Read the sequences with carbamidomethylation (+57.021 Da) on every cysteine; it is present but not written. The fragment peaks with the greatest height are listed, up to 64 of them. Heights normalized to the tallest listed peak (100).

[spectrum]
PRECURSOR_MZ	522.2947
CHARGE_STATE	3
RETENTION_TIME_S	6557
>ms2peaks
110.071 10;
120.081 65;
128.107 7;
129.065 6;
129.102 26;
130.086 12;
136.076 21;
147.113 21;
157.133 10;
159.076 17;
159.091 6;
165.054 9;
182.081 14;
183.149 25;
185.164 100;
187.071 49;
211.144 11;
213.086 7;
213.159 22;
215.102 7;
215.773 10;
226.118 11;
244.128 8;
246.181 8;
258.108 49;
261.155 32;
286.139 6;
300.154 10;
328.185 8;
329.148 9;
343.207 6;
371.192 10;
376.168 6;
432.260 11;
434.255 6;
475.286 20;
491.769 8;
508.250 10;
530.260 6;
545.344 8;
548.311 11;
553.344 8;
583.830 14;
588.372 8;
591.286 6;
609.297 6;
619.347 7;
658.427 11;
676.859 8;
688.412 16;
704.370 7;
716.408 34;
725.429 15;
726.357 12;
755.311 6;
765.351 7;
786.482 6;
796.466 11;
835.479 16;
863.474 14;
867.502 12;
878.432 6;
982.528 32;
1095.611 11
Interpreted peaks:
185.164,a2
258.108,internal DAA
982.528,y9
261.155,y2
129.102,y1-18
213.159,b2
147.113,y1
475.286,y4
725.429,y6
583.830,y11(2+)
130.086,y1-17
548.311,y10(2+)
796.466,y7
1095.611,y10
371.192,internal DAAL
110.071,immonium H
300.154,internal LGE
328.185,b3
244.128,y2-17
676.859,y13(2+)
588.372,y5
491.769,y9(2+)
619.347,y12(2+)
286.139,internal VDA
Candidate sequences:
1. LVDAALGEAHITINK (confidence 0.99)
Modifications: none
Intensity explained: 47%
Bonds covered: 11 of 14
Observed mass: 1563.862 Da
Order taken from the database: L1-V2, G7-E8, T12-I13

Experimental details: The sample: organism: microbial mat metagenome (Epsilon- and Gammaproteobacteria); material: filamentous microbial biofilm; setting: shallow-water marine gas vent, about 3 m depth; extract: total protein, Laemmli buffer and urea, in-gel trypsin digest; method: label-free nanoLC-MS/MS, C18, Q Exactive HF, data-dependent acquisition. For digestion, trypsin was used.